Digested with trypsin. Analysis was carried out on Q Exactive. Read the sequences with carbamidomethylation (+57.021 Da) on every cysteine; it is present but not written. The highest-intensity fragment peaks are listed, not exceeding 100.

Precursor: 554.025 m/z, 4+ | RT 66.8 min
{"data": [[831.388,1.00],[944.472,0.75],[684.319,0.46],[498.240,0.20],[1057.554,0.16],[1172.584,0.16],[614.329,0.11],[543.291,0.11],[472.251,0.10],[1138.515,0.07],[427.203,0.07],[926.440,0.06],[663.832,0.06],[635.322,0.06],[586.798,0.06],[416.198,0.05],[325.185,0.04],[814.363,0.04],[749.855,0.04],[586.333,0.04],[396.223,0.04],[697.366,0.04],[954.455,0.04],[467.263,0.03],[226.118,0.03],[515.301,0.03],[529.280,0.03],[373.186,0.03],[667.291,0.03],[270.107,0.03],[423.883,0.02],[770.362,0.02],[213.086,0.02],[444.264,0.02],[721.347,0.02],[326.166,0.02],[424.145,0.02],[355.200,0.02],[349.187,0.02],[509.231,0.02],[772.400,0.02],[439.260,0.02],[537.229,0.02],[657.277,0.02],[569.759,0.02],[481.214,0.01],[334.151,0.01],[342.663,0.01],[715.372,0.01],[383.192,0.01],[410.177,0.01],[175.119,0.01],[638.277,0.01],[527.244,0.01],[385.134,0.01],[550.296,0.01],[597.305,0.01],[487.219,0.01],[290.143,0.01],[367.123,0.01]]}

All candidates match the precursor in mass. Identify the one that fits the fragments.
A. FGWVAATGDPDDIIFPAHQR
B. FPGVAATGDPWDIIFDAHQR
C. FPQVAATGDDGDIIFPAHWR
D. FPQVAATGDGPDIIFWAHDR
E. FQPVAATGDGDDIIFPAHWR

Answer: D
How many b and y ions does each candidate match? 1 for A, 3 for B, 10 for C, 24 for D and 12 for E.

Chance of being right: 99%
Assignments: 175.119 is y1 +R | 290.143 is y2 +D | 427.203 is y3 +H | 498.240 is y4 +A | 684.319 is y5 +W | 342.663 is y5++ | 831.388 is y6 +F | 416.198 is y6++ | 944.472 is y7 +I | 1057.554 is y8 +I | 529.280 is y8++ | 1172.584 is y9 +D | 586.798 is y9++ | 635.322 is y10++ +P | 423.883 is y10+++ | 663.832 is y11++ +G | 721.347 is y12++ +D | 749.855 is y13++ +G | 373.186 is b3 +FPQ | 472.251 is b4 +V | 543.291 is b5 +A | 614.329 is b6 +A | 715.372 is b7 +T | 772.400 is b8 +G | 410.177 is y3-NH3 | 481.214 is y4-NH3 | 667.291 is y5-NH3 | 334.151 is y5-NH3++ | 814.363 is y6-NH3 | 597.305 is b6-NH3 | 697.366 is b7-H2O | 926.440 is b10-H2O | 1138.515 is b12-H2O | 586.333 is a6 | 213.086 is internal PD | 226.118 is internal PQ | 270.107 is internal DGP | 325.185 is internal PQV | 383.192 is internal GPDI | 385.134 is internal DGPD | 396.223 is internal PQVA | 467.263 is internal PQVAA